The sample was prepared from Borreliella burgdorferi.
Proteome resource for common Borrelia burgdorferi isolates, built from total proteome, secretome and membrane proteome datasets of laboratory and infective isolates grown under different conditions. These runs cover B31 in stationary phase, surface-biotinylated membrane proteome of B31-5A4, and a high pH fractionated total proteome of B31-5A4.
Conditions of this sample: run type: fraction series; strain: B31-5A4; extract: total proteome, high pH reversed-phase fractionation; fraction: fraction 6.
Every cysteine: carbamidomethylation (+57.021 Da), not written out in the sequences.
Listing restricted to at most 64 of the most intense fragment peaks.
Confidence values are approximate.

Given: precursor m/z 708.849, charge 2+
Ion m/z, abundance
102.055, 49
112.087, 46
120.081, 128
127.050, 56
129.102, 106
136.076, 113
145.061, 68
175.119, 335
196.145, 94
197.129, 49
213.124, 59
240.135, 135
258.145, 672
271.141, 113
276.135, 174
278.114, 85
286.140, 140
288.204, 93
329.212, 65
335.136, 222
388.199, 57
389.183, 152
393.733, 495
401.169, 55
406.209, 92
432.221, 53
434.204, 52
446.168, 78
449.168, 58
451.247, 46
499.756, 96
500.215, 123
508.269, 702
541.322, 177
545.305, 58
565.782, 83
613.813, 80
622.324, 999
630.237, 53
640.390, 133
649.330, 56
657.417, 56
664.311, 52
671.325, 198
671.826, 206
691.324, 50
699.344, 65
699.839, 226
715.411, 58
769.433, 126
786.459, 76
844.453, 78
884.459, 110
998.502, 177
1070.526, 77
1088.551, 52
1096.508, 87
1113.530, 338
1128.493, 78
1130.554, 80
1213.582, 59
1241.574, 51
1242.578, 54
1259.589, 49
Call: no peptide assigned
Measured neutral mass: 1415.683 Da